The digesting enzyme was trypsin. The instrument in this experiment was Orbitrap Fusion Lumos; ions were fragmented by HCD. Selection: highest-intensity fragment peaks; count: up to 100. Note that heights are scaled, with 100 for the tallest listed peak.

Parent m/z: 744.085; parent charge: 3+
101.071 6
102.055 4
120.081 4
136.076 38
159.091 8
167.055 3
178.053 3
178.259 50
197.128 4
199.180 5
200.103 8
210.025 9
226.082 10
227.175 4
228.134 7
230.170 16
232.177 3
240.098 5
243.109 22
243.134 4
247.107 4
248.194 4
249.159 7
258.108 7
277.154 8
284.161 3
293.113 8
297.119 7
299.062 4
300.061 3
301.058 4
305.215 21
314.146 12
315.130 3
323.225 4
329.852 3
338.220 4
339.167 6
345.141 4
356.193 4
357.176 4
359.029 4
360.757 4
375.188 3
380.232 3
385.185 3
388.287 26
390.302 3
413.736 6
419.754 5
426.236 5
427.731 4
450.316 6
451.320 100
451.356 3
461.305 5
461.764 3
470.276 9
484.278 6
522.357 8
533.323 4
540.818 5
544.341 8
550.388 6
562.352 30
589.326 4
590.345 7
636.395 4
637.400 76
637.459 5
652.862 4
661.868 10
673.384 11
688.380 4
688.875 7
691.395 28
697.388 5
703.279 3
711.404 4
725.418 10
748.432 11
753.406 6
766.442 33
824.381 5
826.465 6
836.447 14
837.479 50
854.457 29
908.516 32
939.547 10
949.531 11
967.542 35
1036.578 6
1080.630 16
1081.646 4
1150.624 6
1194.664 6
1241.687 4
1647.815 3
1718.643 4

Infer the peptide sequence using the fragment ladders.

Precursor: m/z 744.085; charge: 3+; neutral mass: 2229.233 Da.

We read the y series from the C-terminus, starting from water plus a proton (19.018):
y1 451.320: +432.302 = K(+304.21)
y2 637.400: +186.080 = W
y3 766.442: +129.042 = E
y4 837.479: +71.037 = A
y5 908.516: +71.037 = A
y6 1036.578: +128.062 = Q
y7 1150.624: +114.046 = N
From the last y ion to the intact peptide (MH+): 1079.62 = a stretch of undetermined residues

From the N-terminus, the b series, with one proton (1.007) as its origin:
b2 562.352: +561.345 = a mass that would fit E + K(+304.21)
b3 691.395: +129.043 = E
b4 854.457: +163.062 = Y
b5 967.542: +113.085 = L/I
b6 1080.630: +113.088 = L/I
b7 1194.664: +114.034 = N

Reading, N- to C-terminus: [561.345]EYLLNQAAEWK(+304.21) (unresolved stretches are given as masses). Read L as L or I.

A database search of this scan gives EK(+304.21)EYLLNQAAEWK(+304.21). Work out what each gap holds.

EK(+304.21) weighs 561.345, for the gap of 561.345.
Whole peptide: calculated 2229.229 Da, measured 2229.233.

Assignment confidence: 0.99
Peaks accounted for:
  451.32 y1
  637.40 y2
  837.48 y4
  136.08 immonium Y
  967.54 b5
  766.44 y3
  908.52 y5
  562.35 b2
  854.46 b4
  691.40 b3
  243.11 NQ internal
  305.22 whole tag
  1080.63 b6
  836.45 b4-H2O
  314.15 NQA internal
  748.43 y3-H2O
  673.38 b3-H2O
  949.53 b5-H2O
  725.42 K(+304.21)EY internal
  939.55 a5
  661.87 b8++
  293.11 EY internal
  200.10 QA internal
  159.09 immonium W
  544.34 b2-H2O
  277.15 YL internal
  249.16 YL-CO internal
  688.88 b9-NH3++
  228.13 LN internal
  484.28 b5++
  826.47 a4
  1036.58 y6
  1150.62 y7
  1194.66 b7
  101.07 immonium Q
  540.82 b6++
  199.18 LL-CO internal
  697.39 b9++
  427.73 b4++
  688.38 b9-H2O++
  356.19 LNQ internal
  102.06 a1
  227.18 LL internal
  652.86 b8-H2O++
  589.33 b7-NH3++
  385.19 NQAA internal